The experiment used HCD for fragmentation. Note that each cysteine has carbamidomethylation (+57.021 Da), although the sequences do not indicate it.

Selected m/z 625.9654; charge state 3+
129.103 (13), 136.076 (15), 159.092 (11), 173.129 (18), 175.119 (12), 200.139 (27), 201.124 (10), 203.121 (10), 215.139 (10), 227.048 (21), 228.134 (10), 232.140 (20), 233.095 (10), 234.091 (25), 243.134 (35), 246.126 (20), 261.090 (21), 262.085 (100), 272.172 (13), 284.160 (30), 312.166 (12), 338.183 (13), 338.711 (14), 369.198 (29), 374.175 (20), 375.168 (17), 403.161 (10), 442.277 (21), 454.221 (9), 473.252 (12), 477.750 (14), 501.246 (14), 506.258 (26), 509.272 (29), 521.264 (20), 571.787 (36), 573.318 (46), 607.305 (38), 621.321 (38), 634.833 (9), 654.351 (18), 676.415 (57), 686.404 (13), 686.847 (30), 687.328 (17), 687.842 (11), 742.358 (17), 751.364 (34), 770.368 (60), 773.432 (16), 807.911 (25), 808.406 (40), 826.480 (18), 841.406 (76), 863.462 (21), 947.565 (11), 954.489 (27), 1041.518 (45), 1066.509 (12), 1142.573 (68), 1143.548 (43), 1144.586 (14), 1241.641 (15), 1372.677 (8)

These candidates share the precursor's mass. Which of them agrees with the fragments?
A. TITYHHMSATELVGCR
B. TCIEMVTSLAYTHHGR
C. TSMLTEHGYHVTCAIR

Best fit: B

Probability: 0.99
Identified fragments: 262.085 = b2 | 841.406 = y7 | 1142.573 = y10 | 770.368 = y6 | 1041.518 = y9 | 808.406 = y14++ M+1 | 621.321 = y11++ | 607.305 = y5 | 571.787 = y10++ | 243.134 = internal IE | 751.364 = y13++ | 686.847 = y12++ | 369.198 = y3 | 954.489 = y8 | 506.258 = y4 | 807.911 = y14++ | 234.091 = a2 | 261.090 = internal EM | 521.264 = y9++ | 374.175 = internal IEM | 232.140 = y2 | 173.129 = internal VT-CO | 375.168 = b3 | 742.358 = y13-H2O++ | 136.076 = imm. Y | 1241.641 = y11 | 501.246 = y13+++ | 477.750 = y8++ | 175.119 = y1 | 215.139 = internal IE-CO | 233.095 = internal EM-CO | 403.161 = internal CIE | 201.124 = internal VT | 1372.677 = y12